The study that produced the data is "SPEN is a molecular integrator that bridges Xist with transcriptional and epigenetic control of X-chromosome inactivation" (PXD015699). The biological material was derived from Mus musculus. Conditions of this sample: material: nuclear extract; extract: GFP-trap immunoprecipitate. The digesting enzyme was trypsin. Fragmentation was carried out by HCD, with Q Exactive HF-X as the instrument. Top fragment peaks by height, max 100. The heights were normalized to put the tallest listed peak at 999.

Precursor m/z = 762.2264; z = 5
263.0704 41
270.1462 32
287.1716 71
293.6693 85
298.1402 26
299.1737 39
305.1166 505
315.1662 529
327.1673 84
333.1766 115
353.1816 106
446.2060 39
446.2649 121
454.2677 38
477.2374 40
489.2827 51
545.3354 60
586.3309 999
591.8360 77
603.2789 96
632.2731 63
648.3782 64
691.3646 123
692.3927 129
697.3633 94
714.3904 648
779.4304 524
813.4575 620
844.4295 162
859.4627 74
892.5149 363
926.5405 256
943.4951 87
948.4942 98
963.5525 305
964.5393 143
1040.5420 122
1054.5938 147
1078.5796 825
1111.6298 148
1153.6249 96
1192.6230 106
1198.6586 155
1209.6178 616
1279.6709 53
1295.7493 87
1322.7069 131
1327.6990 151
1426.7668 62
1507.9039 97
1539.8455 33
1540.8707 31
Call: VLPNFVSRLPSALLPQTPGSVLLQSPFSAVTLDQSK (0.60)
Identified fragments: y4 = 477.2374 | y6 = 691.3646 | y8-17 = 844.4295 | y9 = 948.4942 | y11 = 1192.6230 | y23-17^2+ = 1198.6586 | y12 = 1279.6709 | b14 = 1507.9039